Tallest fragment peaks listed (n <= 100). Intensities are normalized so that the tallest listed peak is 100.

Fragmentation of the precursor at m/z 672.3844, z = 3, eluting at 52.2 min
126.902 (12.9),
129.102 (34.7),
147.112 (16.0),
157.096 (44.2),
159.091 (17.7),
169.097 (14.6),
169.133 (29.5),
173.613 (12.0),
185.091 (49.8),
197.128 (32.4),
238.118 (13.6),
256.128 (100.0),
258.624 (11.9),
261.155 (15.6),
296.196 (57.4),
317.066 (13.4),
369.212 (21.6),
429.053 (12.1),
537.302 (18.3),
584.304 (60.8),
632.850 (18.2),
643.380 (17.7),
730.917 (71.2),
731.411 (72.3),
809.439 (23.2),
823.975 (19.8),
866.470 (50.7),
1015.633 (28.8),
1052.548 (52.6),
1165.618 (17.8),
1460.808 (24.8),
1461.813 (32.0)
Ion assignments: 147.112 [y_1]; 261.155 [y_2]; 584.304 [y_5]; 809.439 [y_7]; 866.470 [y_8]; 1052.548 [y_9]; 1165.618 [y_10]; 632.850 [y_11²⁺]; 1460.808 [y_13]; 730.917 [y_13²⁺]; 823.975 [y_15²⁺]; 185.091 [b_2]; 256.128 [b_3]; 369.212 [b_4]; 129.102 [y_1-H2O]; 238.118 [b_3-H2O]; 537.302 [b_6-H2O]; 157.096 [a_2]; 169.097 [internal PA]; 169.133 [internal VP-CO]; 197.128 [internal VP]; 296.196 [internal VPV]; 159.091 [W immonium]; 1461.813 [y_13 13C]
Rank 1: SPALSVPVVIWGPKPPENK
Estimated probability: 99%
Modifications: none
Share of listed intensity explained: 82%
Cleavages seen: 12 of 18
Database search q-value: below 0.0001
Measured neutral mass: 2014.131 Da

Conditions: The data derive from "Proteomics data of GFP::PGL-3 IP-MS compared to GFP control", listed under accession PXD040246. This sample is of Caenorhabditis elegans origin. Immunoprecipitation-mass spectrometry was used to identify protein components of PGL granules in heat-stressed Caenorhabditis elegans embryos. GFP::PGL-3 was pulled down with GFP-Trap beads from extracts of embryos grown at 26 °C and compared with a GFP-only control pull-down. Sample conditions: material: embryos; treatment: heat stress (26 °C); extract: GFP-Trap immunoprecipitation. enzyme=trypsin. Fragmentation: HCD; instrument: Orbitrap Exploris 480.